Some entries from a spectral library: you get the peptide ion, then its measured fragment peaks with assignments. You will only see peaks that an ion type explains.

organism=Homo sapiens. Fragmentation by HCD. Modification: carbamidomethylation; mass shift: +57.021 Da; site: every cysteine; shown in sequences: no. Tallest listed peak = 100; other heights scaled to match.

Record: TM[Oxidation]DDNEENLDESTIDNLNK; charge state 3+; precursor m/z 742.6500
129.102 34 y1-H2O
147.112 10 y1
199.072 10 int. ES-H2O
200.139 12 int. NL-CO
217.082 17 int. ES
228.134 22 int. NL
229.116 11 int. LD
230.077 14 int. DN
245.076 53 int. DE
249.089 15 b2
261.155 62 y2
330.164 10 int. TID
343.161 18 int. NLD
479.143 12 b4
488.282 64 y4
593.188 39 b5
603.304 74 y5
705.207 14 b6-NH3
716.394 66 y6
722.231 66 b6
817.442 60 y7
833.260 11 b7-H2O
834.247 19 b7-NH3
851.263 41 b7
904.466 100 y8
948.292 47 b8-NH3
965.310 61 b8
1033.513 41 y9
1078.391 13 b9
1148.538 53 y10
Match probability: 99%